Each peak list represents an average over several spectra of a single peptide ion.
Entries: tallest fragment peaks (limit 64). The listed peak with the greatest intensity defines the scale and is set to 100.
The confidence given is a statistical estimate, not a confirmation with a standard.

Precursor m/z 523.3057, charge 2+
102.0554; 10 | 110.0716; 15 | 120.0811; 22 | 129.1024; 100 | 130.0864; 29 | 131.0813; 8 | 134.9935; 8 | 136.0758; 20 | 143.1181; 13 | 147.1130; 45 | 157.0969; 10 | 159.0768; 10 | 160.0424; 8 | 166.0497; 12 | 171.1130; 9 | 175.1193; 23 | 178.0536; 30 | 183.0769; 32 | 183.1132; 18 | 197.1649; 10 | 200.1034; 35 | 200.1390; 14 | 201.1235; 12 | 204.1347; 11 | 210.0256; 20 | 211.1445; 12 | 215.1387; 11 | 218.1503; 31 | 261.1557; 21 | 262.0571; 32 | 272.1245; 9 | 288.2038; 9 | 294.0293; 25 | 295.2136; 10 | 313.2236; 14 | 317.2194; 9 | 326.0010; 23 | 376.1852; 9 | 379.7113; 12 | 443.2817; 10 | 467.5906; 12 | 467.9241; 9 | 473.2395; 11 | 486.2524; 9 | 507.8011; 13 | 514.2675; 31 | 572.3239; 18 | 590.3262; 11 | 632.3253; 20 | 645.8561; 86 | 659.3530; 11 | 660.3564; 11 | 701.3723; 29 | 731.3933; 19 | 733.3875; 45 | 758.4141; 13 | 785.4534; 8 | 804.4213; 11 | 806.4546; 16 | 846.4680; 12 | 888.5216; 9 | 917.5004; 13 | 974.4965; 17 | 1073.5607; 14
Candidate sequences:
* KALPFIDNK: 99%
Modified residues: none
Calculated mass: 1044.5968 Da
Explained intensity: 31%
Organism: Escherichia coli
Order not shown by the fragments: P4-I6
Fragment matches:
102.0554; 10 "?" | 110.0716; 15 "?" | 120.0811; 22 "Imm-F" | 129.1024; 100 "y1-H2O" | 130.0864; 29 "y1-NH3" | 131.0813; 8 "?" | 134.9935; 8 "?" | 136.0758; 20 "?" | 143.1181; 13 "?" | 147.1130; 45 "y1" | 157.0969; 10 "?" | 159.0768; 10 "?" | 160.0424; 8 "?" | 166.0497; 12 "?" | 171.1130; 9 "?" | 175.1193; 23 "?" | 178.0536; 30 "?" | 183.0769; 32 "?" | 183.1132; 18 "b2-NH3" | 197.1649; 10 "?" | 200.1034; 35 "?" | 200.1390; 14 "b2" | 201.1235; 12 "?" | 204.1347; 11 "?" | 210.0256; 20 "?" | 211.1445; 12 "?" | 215.1387; 11 "?" | 218.1503; 31 "?" | 261.1557; 21 "y2" | 262.0571; 32 "?" | 272.1245; 9 "?" | 288.2038; 9 "?" | 294.0293; 25 "?" | 295.2136; 10 "b3-H2O" | 313.2236; 14 "b3" | 317.2194; 9 "?" | 326.0010; 23 "?" | 376.1852; 9 "y3" | 379.7113; 12 "?" | 443.2817; 10 "?" | 467.5906; 12 "?" | 467.9241; 9 "?" | 473.2395; 11 "int. PFID" | 486.2524; 9 "?" | 507.8011; 13 "?" | 514.2675; 31 "?" | 572.3239; 18 "?" | 590.3262; 11 "?" | 632.3253; 20 "?" | 645.8561; 86 "?" | 659.3530; 11 "?" | 660.3564; 11 "?" | 701.3723; 29 "?" | 731.3933; 19 "?" | 733.3875; 45 "y6" | 758.4141; 13 "?" | 785.4534; 8 "b7" | 804.4213; 11 "?" | 806.4546; 16 "?" | 846.4680; 12 "y7" | 888.5216; 9 "?" | 917.5004; 13 "y8" | 974.4965; 17 "?" | 1073.5607; 14 "?"

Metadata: Sample: Escherichia coli. The experiment used HCD for fragmentation.